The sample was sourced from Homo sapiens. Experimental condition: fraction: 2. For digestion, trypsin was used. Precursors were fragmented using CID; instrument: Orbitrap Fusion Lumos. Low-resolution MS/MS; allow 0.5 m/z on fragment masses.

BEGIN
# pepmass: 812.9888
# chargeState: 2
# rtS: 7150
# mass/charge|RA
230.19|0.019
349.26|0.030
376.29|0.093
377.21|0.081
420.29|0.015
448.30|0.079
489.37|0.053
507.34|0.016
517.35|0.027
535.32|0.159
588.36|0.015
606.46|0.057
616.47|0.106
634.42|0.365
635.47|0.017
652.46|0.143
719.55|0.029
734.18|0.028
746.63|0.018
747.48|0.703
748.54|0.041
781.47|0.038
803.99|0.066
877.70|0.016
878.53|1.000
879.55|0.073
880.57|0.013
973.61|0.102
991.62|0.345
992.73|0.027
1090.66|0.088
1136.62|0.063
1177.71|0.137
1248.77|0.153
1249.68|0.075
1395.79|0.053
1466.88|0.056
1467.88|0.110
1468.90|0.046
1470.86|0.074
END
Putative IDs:
1. (tmt)-FASVLPEYLK(tmt) - high
Modified residues: a TMT 6/10/11-plex tag on the N-terminus and a TMT 6/10/11-plex tag on K10
Chemical formula: C73[13C]8H127N13[15N]2O19
Explained intensity: 90%
Bonds covered: 9 of 9
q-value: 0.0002
Protein: Condensin-2 complex subunit G2 (NCAPG2, Q86XI2)
Species: Homo sapiens
Observed mass: 1623.963 Da
Annotation: {"878.53": "y5", "747.48": "b5", "634.42": "b4", "991.62": "y6", "535.32": "b3", "1248.77": "y9", "652.46": "y3", "1177.71": "y8", "616.47": "b4-H2O", "973.61": "b7", "376.29": "y1", "1090.66": "y7", "377.21": "b1", "448.30": "b2", "1249.68": "b9", "879.55": "y5 M+1", "803.99": "parent-H2O²⁺", "1136.62": "b8", "606.46": "a4", "489.37": "y2", "748.54": "b5 M+1", "781.47": "y4", "349.26": "a1", "719.55": "a5", "517.35": "b3-H2O", "992.73": "y6 M+1", "507.34": "a3", "420.29": "a2"}